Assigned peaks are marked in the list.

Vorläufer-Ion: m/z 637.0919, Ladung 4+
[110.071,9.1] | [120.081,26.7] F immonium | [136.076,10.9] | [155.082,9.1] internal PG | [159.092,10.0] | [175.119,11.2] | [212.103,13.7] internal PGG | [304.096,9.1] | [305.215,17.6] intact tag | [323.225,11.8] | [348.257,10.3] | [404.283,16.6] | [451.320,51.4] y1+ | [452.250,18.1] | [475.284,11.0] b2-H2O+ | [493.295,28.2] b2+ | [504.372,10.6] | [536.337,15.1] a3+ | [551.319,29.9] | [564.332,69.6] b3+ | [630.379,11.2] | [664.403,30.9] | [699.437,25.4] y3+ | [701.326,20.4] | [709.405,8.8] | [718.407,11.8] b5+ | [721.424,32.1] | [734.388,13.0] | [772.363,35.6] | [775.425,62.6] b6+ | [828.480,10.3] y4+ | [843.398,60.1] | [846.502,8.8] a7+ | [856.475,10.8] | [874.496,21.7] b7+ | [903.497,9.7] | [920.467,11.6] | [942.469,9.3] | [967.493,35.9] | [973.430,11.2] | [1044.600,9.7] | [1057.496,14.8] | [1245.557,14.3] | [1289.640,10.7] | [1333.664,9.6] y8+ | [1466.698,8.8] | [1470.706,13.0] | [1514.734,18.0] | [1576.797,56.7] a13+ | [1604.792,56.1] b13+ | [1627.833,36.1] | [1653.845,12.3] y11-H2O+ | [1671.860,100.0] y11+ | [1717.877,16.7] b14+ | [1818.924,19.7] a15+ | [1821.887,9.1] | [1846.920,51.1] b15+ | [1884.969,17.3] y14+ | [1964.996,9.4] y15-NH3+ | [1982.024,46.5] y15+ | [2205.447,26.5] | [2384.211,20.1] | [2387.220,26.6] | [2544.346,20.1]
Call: [TMTpro]-TSAPGGVPLQPQELEFTK[TMTpro] and a calcium ion in place of two protons (+37.947 Da), position not fixed by the fragments (90%)
Protein: Cytochrome b-c1 complex subunit 2, mitochondrial (Uqcrc2, P32551); Protein positions: 24-41; Species: Rattus norvegicus

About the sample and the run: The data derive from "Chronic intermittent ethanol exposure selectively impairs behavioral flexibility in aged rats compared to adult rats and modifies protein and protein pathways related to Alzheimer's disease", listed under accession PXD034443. Organism(s): Rattus norvegicus. Recorded for this sample: material: hippocampus; time: aged (70 weeks old at start); tmt mix: ethanol gavage and water gavage rats; fraction: 1. Proteolysis was carried out with trypsin. Note that the instrument was Q Exactive HF.